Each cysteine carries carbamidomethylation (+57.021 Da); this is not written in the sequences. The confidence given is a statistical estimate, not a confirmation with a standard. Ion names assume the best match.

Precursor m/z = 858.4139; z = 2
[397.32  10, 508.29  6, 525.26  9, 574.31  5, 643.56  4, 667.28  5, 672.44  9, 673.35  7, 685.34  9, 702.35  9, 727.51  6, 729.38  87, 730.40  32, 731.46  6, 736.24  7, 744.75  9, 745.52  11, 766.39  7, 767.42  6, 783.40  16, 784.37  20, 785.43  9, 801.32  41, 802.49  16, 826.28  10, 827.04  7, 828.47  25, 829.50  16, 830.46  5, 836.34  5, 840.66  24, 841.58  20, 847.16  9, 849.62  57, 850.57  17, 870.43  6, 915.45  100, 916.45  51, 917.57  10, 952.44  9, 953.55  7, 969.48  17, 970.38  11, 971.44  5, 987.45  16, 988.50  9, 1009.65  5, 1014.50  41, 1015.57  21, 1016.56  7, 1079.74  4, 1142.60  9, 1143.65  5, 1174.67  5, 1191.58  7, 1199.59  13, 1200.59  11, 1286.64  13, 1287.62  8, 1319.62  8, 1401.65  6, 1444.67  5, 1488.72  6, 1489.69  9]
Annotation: 915.45 [y8], 729.38 [y6], 849.62 [precursor-H2O 2+], 916.45 [y8 iso1], 1014.50 [y9], 801.32 [b8], 730.40 [y6 iso1], 828.47 [y7], 1015.57 [y9 iso1], 784.37 [b8-NH3], 969.48 [b10-H2O], 802.49 [b8 iso1], 783.40 [b8-H2O], 987.45 [b10], 829.50 [y7 iso1], 1286.64 [y12], 1199.59 [y11], 1200.59 [y11 iso1], 970.38 [b10-H2O iso1], 397.32 [y3], 685.34 [b7-NH3], 702.35 [b7], 785.43 [b8-NH3 iso1], 525.26 [y4], 988.50 [b10 iso1], 744.75 [y14 2+], 1142.60 [y10], 672.44 [y5], 1319.62 [b13], 1287.62 [y12 iso1], 1191.58 [b12], 870.43 [b9-H2O], 1488.72 [y14], 1401.65 [y13], 1174.67 [b12-NH3], 1143.65 [y10 iso1], 574.31 [b6]
Peptide call: INSDSGQVSVGFQSYK
Confidence in the match: firm, 99%
Also possible: none in contention
Intensity explained: 77%
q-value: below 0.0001
Order taken from the database: I1-N2, S14-K16

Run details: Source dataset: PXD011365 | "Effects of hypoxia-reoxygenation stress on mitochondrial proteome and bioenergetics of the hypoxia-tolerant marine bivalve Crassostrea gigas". Species: Magallana gigas. Proteins were cut into peptides with trypsin. Fragment masses are of low resolution, good to about 0.5 m/z.